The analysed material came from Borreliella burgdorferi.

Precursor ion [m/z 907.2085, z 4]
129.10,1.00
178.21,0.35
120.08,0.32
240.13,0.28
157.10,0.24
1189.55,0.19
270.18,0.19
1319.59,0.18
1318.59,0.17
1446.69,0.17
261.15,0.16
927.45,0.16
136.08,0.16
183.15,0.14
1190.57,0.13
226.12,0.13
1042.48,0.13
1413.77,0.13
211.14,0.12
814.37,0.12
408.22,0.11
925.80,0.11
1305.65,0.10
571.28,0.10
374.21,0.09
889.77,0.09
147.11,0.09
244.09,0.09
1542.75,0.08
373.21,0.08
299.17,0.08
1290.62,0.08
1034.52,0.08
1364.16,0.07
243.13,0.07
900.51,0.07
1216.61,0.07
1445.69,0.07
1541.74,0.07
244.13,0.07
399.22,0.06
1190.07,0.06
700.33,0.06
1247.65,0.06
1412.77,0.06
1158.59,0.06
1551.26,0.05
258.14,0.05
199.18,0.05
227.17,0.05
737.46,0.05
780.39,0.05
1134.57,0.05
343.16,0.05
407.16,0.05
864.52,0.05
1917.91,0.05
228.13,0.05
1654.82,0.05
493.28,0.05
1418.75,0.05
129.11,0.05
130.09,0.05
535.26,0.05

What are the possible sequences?
1. [+42.0106]-ILEKPIYFTTFGEKLEDIKEFDINEYFNK | 0.90

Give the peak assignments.
147.11: y1
261.15: y2
408.22: y3
571.28: y4
700.33: y5
814.37: y6
927.45: y7
1042.48: y8
1189.55: y9
1318.59: y10
1446.69: y11
780.39: y12 2+
1290.62: y21 2+
1364.16: y22 2+
1445.69: y23 2+
129.10: y1-H2O
130.09: y1-NH3
244.13: y2-NH3
1542.75: y12-NH3
343.16: int. DIN
374.21: int. PIY
407.16: int. NEY
120.08: F immonium
136.08: Y immonium
1190.57: y9 isotope
1319.59: y10 isotope

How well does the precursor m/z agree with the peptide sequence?
The theoretical m/z is 907.2143, which gives an error of -6.4 ppm.

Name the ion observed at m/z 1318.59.
m/z 1318.59 is identified as y10, representing the last 10 residues (EFDINEYFNK), charge 1+.

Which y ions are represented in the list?
y1, y2, y3, y4, y5, y6, y7, y8, y9, y10, y11, y12, y21, y22 and y23.